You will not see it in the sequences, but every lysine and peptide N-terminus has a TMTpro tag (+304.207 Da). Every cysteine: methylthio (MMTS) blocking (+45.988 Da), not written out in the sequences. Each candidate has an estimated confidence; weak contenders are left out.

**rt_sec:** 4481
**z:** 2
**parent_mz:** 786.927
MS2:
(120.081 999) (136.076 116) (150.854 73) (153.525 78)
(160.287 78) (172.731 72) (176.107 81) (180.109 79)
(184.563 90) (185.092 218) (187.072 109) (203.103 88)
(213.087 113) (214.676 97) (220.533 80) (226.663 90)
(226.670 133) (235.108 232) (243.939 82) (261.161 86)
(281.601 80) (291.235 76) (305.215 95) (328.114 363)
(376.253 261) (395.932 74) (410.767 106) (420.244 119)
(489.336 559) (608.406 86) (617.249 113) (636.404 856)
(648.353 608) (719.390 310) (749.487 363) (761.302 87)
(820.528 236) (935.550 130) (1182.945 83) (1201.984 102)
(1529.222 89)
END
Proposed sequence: AIFLADGNVFTT
How sure: 99%
Chemical formula: C67[13C]7H114N14[15N]2O21
Share of listed intensity explained: 50%
Cleavages seen: 6 of 11
Taxon: Homo sapiens
Order not fixed by the main ion series: G7-T12
Fragment ions: 120.081 Imm-F | 187.072 int AD | 203.103 y(2)-H2O | 261.161 int IF | 305.215 intact tag | 376.253 b(1) | 489.336 b(2) | 608.406 a(3) | 636.404 b(3) | 749.487 b(4) | 820.528 b(5) | 935.550 b(6)

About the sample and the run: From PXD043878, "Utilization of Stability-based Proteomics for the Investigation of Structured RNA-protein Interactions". The sample derives from Homo sapiens. The sample: strain: LNCaP; material: nuclear lysate. Digestion: trypsin. MS/MS on Orbitrap Exploris 480, fragmentation by HCD.